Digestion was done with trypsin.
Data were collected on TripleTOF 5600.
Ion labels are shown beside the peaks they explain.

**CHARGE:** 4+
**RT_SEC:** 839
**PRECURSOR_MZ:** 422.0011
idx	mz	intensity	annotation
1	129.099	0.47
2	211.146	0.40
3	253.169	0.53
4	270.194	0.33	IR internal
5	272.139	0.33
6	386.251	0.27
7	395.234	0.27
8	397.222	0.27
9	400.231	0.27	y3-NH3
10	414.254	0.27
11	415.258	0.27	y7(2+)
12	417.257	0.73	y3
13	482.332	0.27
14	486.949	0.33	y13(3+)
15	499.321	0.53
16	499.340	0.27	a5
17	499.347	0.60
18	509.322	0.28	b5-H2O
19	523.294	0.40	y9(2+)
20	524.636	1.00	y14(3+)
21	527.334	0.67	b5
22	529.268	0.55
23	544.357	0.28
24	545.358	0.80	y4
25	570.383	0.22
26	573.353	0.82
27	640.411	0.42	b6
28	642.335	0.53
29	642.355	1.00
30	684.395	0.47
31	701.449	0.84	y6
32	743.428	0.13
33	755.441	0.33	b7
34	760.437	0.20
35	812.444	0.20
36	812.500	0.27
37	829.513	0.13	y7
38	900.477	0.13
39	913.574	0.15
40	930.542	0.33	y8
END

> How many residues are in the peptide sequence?
A total of 15 residues.

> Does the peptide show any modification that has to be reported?
None to report.

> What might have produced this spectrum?
IIRGSLDTQGVKNRK (99%)